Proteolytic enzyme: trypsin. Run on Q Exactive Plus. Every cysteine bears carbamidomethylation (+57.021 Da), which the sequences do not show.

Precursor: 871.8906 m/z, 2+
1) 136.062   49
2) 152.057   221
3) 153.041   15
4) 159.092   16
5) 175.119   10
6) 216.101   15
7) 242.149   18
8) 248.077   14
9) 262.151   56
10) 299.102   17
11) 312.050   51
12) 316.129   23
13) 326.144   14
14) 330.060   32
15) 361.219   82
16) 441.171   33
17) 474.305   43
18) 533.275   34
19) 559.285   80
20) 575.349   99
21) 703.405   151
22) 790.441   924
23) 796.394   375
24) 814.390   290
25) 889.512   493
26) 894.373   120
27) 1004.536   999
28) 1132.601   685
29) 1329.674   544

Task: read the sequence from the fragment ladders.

With a charge of 2+, the precursor at m/z 871.8906 amounts to 1741.767 Da as a neutral molecule.

y ladder, starting at 19.018 for water plus a proton, read from the C-terminus:
y1 175.119: +156.101 = R
y2 262.151: +87.032 = S
y3 361.219: +99.068 = V
y4 474.305: +113.086 = L/I
y5 575.349: +101.044 = T
y6 703.405: +128.056 = Q
y7 790.441: +87.036 = S
y8 889.512: +99.071 = V
y9 1004.536: +115.024 = D
y10 1132.601: +128.065 = Q
Remaining mass between the last y ion and MH+: 610.17 = residues left unassigned

What the steps support is [610.17 Da]QDVSQTLVSR; they leave the rest open. L = Leu or Ile.

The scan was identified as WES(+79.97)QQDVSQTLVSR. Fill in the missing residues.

610.17 Da is WES(+79.97)Q, whose residues add up to 610.179.
The whole peptide comes to 1741.767 Da, against 1741.767 measured.

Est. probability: 99%
Peak identities: 159.09 imm W; 175.12 y1+; 262.15 y2+; 316.13 b2+; 361.22 y3+; 474.31 y4+; 575.35 y5+; 703.41 y6+; 790.44 y7+; 889.51 y8+; 1004.54 y9+; 1132.60 y10+; 1329.67 y12-H3PO4+